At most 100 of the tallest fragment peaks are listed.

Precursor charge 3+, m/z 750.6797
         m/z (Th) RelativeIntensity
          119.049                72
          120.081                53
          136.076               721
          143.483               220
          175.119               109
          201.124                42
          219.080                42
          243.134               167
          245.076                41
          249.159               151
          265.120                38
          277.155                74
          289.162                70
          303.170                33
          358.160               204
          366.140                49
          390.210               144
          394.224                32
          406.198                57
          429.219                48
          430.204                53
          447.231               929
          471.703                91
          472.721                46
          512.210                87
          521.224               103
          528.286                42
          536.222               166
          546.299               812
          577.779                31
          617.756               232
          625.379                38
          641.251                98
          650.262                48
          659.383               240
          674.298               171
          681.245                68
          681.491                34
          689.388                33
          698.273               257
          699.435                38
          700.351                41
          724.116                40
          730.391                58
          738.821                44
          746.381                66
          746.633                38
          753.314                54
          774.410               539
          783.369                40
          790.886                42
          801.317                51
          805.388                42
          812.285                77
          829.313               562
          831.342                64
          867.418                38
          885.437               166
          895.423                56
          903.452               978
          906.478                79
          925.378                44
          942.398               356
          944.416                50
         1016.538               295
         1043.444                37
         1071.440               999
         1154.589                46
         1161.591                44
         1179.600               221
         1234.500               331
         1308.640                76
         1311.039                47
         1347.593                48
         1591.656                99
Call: [+57.0215]-NPNEEGMLEYIEDIVGTNR
Probability correct: 0.20
Runners-up: NPNE[+57.0215]EGMLEYIEDIVGTNR [0.15]; anything else [0.65]
Too few site-determining ions to place the modification firmly.
Observed mass: 2249.017 Da
Fragment ions (top candidate):
1071.44	b9
903.45	y8
447.23	y4
546.30	y5
136.08	Imm-Y
829.31	b7
774.41	y7
942.40	b8
1234.50	b10
1016.54	y9
698.27	b6
659.38	y6
1179.60	y10
358.16	int. IED
243.13	int. LE
885.44	y8-H2O
249.16	int. YI-CO
390.21	y3
175.12	y1
521.22	int. YIED
1591.66	b13
641.25	b5
512.21	b4
812.29	b7-NH3
1308.64	y11
277.16	int. YI
289.16	y2
681.25	b6-NH3
406.20	int. LEY
430.20	y4-NH3
801.32	a7
366.14	b3-NH3
1347.59	b11
429.22	y4-H2O
1161.59	y10-H2O
925.38	b8-NH3
528.29	y5-H2O
245.08	int. ED
1043.44	a9

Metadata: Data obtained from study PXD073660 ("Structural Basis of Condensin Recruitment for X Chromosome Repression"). Sample origin: Caenorhabditis elegans. The peptides come from proteins digested with trypsin. Acquisition instrument: Orbitrap Ascend.